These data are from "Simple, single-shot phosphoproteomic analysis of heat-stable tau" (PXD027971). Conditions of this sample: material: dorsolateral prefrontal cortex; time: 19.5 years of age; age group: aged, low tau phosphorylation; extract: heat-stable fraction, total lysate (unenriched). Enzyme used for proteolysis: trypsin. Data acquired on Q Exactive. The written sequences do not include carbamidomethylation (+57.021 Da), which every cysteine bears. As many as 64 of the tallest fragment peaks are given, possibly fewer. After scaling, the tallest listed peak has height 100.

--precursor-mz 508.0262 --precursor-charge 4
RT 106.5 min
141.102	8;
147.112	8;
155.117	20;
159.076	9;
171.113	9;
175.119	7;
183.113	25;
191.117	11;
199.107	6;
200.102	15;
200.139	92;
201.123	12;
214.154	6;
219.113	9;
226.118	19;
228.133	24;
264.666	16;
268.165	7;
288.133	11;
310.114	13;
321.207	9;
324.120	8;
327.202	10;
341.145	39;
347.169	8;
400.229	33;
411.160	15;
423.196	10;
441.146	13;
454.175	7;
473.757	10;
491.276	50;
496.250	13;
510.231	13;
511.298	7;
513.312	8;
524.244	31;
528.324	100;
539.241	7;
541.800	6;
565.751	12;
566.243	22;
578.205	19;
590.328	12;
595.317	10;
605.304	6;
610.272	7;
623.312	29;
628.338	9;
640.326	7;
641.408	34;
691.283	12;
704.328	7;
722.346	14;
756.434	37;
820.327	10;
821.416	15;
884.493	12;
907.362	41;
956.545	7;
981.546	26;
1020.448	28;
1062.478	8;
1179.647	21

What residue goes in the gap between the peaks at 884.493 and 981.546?
They sit 97.053 apart, and that matches proline (P) (residue mass 97.053).

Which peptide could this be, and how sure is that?
#1 NLVTGDHIPTPQDLPQRK [0.99]

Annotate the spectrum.
147.11 y(1)+ | 159.08 internal-TG | 171.11 internal-PT-CO | 183.11 internal-VT-H2O | 199.11 internal-PT | 200.14 a(2)+ | 201.12 internal-VT | 226.12 internal-PQ | 228.13 b(2)+ | 264.67 y(4)++ | 310.11 internal-GDH | 321.21 y(5)++ | 327.20 b(3)+ | 341.15 internal-PQD | 411.16 internal-TGDH | 423.20 internal-GDHI | 491.28 y(8)++ | 511.30 y(4)-NH3+ | 528.32 y(4)+ | 539.24 internal-PTPQD | 541.80 y(9)++ | 590.33 y(10)++ | 641.41 y(5)+ | 756.43 y(6)+ | 884.49 y(7)+ | 981.55 y(8)+ | 1179.65 y(10)+

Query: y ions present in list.
y1, y4, y5, y6, y7, y8, y9 and y10.

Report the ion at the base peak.
m/z 528.324 represents y(4)+, namely the last 4 residues (PQRK), charge 1+.

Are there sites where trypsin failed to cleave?
1 (after R17).

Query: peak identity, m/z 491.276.
The signal at m/z 491.276 is annotated y(8)++: the last 8 residues (PQDLPQRK), charge 2+.